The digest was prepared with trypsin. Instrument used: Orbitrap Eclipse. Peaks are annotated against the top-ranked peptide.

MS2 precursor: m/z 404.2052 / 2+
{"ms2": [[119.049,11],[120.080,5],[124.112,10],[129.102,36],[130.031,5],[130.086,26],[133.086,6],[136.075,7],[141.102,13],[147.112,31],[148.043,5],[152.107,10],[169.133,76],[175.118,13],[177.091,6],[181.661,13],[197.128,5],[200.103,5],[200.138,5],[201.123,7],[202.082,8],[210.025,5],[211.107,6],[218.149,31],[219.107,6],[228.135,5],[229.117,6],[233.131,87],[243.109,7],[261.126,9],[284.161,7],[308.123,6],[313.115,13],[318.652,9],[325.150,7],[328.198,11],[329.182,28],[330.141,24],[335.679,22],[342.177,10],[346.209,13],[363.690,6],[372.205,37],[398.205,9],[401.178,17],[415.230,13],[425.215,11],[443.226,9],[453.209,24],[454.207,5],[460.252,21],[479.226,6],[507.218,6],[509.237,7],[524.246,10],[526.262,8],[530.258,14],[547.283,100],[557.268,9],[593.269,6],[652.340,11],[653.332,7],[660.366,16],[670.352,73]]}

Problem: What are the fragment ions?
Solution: [(147.112, "y1"), (218.149, "y2"), (346.209, "y3"), (460.252, "y4"), (547.283, "y5"), (660.366, "y6"), (261.126, "b2"), (129.102, "y1-H2O"), (130.086, "y1-NH3"), (200.138, "y2-H2O"), (201.123, "y2-NH3"), (328.198, "y3-H2O"), (329.182, "y3-NH3"), (443.226, "y4-NH3"), (530.258, "y5-NH3"), (197.128, "b2-CH4SO"), (284.161, "b3-CH4SO"), (398.205, "b4-CH4SO"), (526.262, "b5-CH4SO"), (233.131, "a2"), (372.205, "precursor-CH4SO²⁺"), (330.141, "int(SNQ)"), (401.178, "int(SNQA)")]

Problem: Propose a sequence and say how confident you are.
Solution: M(+15.99)ISNQAK
Est. probability: 0.99

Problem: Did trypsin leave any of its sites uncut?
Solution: No site was missed.

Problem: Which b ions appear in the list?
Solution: b2.

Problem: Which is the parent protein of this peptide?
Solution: ESX-1 secretion-associated protein EspE (espE, P9WJD3), residues 88 to 94.